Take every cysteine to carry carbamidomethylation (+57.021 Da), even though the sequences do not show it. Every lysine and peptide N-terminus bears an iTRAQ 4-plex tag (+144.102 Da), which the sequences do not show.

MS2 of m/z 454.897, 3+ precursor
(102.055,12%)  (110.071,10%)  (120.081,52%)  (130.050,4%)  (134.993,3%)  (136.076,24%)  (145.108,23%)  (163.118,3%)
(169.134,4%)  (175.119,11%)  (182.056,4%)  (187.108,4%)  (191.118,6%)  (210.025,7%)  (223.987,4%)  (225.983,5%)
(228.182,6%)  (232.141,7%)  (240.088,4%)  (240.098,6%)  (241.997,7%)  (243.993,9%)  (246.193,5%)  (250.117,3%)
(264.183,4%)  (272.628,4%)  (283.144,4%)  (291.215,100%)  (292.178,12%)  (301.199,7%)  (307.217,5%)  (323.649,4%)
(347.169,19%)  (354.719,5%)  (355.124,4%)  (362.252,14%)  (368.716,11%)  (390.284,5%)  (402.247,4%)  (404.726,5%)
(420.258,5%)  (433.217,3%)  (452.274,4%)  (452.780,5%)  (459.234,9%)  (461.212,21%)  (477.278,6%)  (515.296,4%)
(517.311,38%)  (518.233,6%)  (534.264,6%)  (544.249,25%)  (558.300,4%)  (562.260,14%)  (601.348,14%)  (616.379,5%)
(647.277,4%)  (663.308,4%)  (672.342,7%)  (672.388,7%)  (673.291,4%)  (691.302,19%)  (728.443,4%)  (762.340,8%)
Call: SDNTEAFYK (confident)
Modifications: only the fixed ones | Chemical formula: C55[13C]6H91N13[15N]2O20 | Share of listed intensity explained: 55% | Bonds covered: 7 of 8 | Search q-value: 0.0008 | From protein: DnaJ homolog subfamily C member 3 (Dnajc3, Q91YW3) | Residues: 219-227 | Protein's organism: Mus musculus | Neutral mass: 1361.669 Da | Order not shown by the fragments: F7-Y8
Fragment matches: 102.055: E immonium; 120.081: F immonium; 136.076: Y immonium; 145.108: intact tag; 232.141: b1; 291.215: y1; 347.169: b2; 433.217: a3; 461.212: b3; 534.264: a4; 544.249: b4-18; 562.260: b4; 601.348: y3; 663.308: a5; 672.388: y4; 673.291: b5-18; 691.302: b5; 762.340: b6

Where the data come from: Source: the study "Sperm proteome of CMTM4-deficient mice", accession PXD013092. Sampled organism(s): Mus musculus. Conditions of this sample: material: sperm; itraq mix: Cmtm4 knockout and wild type. The proteins underwent trypsin digestion. Tandem mass spectra were obtained on Q Exactive.